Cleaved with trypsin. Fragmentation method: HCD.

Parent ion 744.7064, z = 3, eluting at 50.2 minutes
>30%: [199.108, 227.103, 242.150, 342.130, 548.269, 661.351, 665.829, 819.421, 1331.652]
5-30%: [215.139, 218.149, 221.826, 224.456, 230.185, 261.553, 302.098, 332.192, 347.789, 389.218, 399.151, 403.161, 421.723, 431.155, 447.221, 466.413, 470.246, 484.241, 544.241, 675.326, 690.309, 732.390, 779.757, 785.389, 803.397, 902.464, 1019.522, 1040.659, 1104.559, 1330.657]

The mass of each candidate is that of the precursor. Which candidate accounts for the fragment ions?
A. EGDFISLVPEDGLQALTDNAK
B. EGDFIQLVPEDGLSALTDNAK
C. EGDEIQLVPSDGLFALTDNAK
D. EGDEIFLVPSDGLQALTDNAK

The answer is B, EGDFIQLVPEDGLSALTDNAK. The matched b and y ions number 7 for A, 14 for B, 7 for C and 7 for D.

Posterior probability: 0.99
Fragment matches:
int. PE-CO	199.108
int. LT	215.139
y(2)	218.149
int. PE	227.103
int. IQ	242.150
b(3)	302.098
y(3)	332.192
int. PED	342.130
int. FIQ	389.218
int. PEDG	399.151
b(4)-H2O	431.155
y(4)	447.221
b(5)-H2O	544.241
y(5)	548.269
y(6)	661.351
y(13)++	665.829
b(6)	690.309
y(7)	732.390
b(7)-H2O	785.389
b(7)	803.397
y(8)	819.421
b(8)	902.464
y(11)	1104.559
y(13)	1330.657